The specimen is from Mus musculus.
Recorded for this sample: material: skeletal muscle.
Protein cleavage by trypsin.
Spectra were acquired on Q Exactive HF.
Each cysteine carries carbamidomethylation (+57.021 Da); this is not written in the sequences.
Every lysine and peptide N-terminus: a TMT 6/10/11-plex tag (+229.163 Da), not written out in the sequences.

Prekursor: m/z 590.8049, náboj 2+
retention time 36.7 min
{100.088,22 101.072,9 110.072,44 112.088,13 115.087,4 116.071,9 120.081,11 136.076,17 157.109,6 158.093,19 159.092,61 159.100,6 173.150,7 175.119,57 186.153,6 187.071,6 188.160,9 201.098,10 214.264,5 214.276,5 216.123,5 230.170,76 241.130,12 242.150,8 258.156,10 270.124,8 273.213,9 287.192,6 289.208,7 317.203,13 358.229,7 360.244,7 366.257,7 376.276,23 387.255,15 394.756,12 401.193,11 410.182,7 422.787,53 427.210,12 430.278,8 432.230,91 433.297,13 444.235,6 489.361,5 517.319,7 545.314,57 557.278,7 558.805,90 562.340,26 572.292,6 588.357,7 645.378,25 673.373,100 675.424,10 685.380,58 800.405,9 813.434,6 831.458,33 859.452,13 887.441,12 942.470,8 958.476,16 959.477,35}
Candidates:
  SDLQWM[+15.9949]R, probability 0.99
Formula: C48[13C]4H82N13[15N]O15S | Bonds covered: 6 of 6 | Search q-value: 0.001 | From protein: Nebulin (Neb, A0A571BF58) | Taxon: Mus musculus | Measured neutral mass: 1179.595 Da | Stretches of unproven order: none
Assigned peaks:
  101.07 imm. Q
  112.09 imm. R-17
  157.11 y_1-18
  158.09 y_1-17
  159.09 imm. W
  175.12 y_1
  230.17 intact tag
  258.16 y_2-64
  289.21 a_1
  317.20 b_1
  432.23 b_2
  444.24 y_3-64
  517.32 a_3
  545.31 b_3
  558.81 precursor-64^2+
  572.29 y_4-64
  645.38 a_4
  673.37 b_4
  685.38 y_5-64
  800.41 y_6-64
  831.46 a_5
  859.45 b_5